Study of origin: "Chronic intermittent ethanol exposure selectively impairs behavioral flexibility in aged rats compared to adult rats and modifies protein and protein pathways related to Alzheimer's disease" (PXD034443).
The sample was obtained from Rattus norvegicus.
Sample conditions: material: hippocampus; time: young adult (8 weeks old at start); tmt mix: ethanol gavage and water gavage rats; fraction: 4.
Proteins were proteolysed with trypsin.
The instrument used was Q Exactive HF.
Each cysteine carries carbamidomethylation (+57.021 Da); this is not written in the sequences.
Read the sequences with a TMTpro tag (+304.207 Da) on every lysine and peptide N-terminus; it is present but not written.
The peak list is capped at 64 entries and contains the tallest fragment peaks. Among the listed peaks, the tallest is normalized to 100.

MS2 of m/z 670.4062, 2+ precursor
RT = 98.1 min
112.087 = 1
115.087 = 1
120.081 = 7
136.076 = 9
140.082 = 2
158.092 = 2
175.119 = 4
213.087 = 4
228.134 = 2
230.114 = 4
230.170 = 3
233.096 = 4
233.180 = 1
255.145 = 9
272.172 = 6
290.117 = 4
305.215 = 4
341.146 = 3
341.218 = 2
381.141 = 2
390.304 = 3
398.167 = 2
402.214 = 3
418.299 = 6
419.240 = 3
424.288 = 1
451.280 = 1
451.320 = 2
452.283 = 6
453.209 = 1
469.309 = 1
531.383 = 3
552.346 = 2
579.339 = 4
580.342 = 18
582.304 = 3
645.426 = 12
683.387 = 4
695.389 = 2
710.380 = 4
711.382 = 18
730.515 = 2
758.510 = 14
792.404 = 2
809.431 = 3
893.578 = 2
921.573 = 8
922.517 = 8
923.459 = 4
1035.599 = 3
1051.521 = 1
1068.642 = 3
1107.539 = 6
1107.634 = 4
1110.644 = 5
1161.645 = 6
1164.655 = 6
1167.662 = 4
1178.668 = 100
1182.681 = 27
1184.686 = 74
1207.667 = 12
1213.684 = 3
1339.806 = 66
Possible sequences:
  ILNLYFPR 99%
PTMs: only the fixed ones
Elemental formula: C59[13C]7H103N13[15N]2O14
Calculated monoisotopic mass: 1338.7984 Da
Mass error: -0.4 ppm
Bond coverage: 7 of 7
Precursor neutral mass: 1338.798 Da
Termini: one end was not made by the enzyme
Order not shown by the fragments: none
Annotation:
| m/z | ion |
|---|---|
| 112.087 | Imm-R-NH3 |
| 120.081 | Imm-F |
| 136.076 | Imm-Y |
| 158.092 | y1-NH3 |
| 175.119 | y1 |
| 255.145 | y2-NH3 |
| 272.172 | y2 |
| 305.215 | intact tag |
| 341.218 | int(LNL) |
| 390.304 | a1 |
| 402.214 | y3-NH3 |
| 418.299 | b1 |
| 419.240 | y3 |
| 531.383 | b2 |
| 582.304 | y4 |
| 645.426 | b3 |
| 695.389 | y5 |
| 730.515 | a4 |
| 758.510 | b4 |
| 792.404 | y6-NH3 |
| 809.431 | y6 |
| 893.578 | a5 |
| 921.573 | b5 |
| 922.517 | y7 |
| 1068.642 | b6 |
| 1339.806 | precursor |